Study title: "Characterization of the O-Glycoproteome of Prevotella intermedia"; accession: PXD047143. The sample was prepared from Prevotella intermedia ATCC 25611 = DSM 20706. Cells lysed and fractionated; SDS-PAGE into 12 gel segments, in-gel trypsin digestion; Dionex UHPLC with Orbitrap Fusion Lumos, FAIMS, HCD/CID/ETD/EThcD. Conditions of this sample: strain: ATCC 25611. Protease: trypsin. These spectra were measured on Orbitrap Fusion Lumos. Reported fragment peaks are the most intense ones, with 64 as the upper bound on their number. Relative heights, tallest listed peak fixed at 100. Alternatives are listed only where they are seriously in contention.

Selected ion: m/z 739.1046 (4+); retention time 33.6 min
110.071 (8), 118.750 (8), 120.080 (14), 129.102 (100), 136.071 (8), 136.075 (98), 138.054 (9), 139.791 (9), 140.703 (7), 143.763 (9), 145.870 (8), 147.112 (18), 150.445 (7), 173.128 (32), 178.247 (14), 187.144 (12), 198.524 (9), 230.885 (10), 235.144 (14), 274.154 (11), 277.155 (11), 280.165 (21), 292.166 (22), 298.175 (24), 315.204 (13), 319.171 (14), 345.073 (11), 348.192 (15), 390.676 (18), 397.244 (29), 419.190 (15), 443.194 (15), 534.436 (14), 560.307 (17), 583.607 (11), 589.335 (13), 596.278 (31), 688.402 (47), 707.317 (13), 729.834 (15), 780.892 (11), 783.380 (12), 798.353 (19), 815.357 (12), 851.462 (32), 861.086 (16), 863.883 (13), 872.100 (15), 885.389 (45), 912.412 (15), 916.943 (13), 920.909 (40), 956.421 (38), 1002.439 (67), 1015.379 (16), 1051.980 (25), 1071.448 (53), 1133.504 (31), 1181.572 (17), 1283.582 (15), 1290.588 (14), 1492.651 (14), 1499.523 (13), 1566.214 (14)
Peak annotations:
- 319.171: y3 +GSR
- 596.278: y5 +NY
- 798.353: y6 +W(+15.99)
- 885.389: y7 +S
- 443.194: y7^2+
- 956.421: y8 +A
- 1071.448: y9 +D
- 1492.651: y13
- 815.357: y14^2+ +H
- 863.883: y15^2+ +P
- 920.909: y17^2+ +GG
- 1002.439: y18^2+ +Y
- 1051.980: y19^2+ +V
- 1133.504: y20^2+ +Y
- 292.166: b2 +KY
- 589.335: b5 +PTV
- 688.402: b6 +V
- 851.462: b7 +Y
- 390.676: y6-H2O^2+
- 274.154: b2-H2O
- 280.165: internal-PTV-H2O
- 298.175: internal-PTV
- 397.244: internal-PTVV
- 560.307: internal-PTVVY
- 110.071: imm. H
- 136.075: imm. Y
Peptide candidates:
1. KYPTVVYVYGGPHAHNVDASW(+15.99)NYGSR, fairly high
Modifications: oxidation on W21; Calculated monoisotopic mass: 2952.3943 Da; Error: -1.7 ppm; Bonds covered: 15 of 25; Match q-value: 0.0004; Order not shown by the fragments: K1-Y2, P3-V5, A14-V17, N22-Y23, G24-R26